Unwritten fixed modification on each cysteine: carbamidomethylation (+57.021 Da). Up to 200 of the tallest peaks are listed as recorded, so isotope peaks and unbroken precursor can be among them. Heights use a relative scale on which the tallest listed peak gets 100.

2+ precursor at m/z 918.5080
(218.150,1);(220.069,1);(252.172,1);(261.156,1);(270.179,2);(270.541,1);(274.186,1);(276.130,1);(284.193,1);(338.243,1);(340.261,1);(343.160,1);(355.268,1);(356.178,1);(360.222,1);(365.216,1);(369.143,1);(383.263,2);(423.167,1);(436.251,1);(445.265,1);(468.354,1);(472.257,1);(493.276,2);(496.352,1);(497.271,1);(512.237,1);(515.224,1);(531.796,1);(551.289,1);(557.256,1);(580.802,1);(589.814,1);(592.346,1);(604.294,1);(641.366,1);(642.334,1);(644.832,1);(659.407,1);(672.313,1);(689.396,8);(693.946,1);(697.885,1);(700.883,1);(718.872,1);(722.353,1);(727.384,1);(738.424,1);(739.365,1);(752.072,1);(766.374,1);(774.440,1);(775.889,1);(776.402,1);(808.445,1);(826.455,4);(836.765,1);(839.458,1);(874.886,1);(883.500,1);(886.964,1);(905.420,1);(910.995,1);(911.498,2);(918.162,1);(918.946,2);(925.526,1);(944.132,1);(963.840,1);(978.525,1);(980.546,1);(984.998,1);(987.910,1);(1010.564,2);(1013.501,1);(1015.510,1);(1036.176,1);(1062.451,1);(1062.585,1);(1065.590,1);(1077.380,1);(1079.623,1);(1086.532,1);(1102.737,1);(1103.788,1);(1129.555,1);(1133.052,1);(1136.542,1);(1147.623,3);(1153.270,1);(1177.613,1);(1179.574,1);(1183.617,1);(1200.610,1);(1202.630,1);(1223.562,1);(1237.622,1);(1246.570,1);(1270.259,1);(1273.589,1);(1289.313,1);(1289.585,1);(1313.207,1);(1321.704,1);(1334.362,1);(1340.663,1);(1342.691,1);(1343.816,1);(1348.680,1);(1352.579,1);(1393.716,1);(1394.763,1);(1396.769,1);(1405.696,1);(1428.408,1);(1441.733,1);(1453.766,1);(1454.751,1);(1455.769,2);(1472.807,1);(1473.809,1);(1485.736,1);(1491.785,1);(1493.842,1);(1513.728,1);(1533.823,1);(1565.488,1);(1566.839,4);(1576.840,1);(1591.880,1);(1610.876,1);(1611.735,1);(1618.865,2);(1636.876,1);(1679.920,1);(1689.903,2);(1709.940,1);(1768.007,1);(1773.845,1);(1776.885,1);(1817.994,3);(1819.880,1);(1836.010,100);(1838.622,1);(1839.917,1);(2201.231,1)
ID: GVIILYDHVHPVGAFAK (secure)
Mods: none | Calculated mass: 1835.0094 Da | Precursor mass error: -4.3 ppm | From protein: CYFIP-related Rac1 interactor B (Cyrib, Q921M7) | Protein's organism: Mus musculus | Observed mass: 1835.001 Da | Stretches of unproven order: G1-V2
Peak assignments: 218.150 [y2] | 365.216 [y3] | 436.251 [y4] | 493.276 [y5] | 592.346 [y6] | 689.396 [y7] | 826.455 [y8] | 925.526 [y9] | 1062.585 [y10] | 531.796 [y10²⁺] | 1177.613 [y11] | 1340.663 [y12] | 1453.766 [y13] | 727.384 [y13²⁺] | 1566.839 [y14] | 1679.920 [y15] | 270.179 [b3] | 383.263 [b4] | 496.352 [b5] | 659.407 [b6] | 774.440 [b7] | 911.498 [b8] | 1010.564 [b9] | 1147.623 [b10] | 700.883 [b13²⁺] | 1618.865 [b15] | 1689.903 [b16] | 580.802 [y11-NH3²⁺] | 718.872 [y13-NH3²⁺] | 252.172 [b3-H2O] | 355.268 [a4] | 468.354 [a5] | 883.500 [a8] | 1836.010 [parent] | 340.261 [internal-IIL] | 472.257 [internal-PVGAF] | 515.224 [internal-YDHV]

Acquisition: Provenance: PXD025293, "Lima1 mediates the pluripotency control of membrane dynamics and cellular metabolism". The sample comes from Mus musculus. Sample details: treatment: proximity-dependent biotinylation of Lima1 interactors; extract: anti-biotin antibody enrichment of biotinylated peptides. Cleavage enzyme: trypsin. Instrument: timsTOF Pro. Peaks come from MaxQuant's processed lists, in which most multiply charged fragments are given as 1+.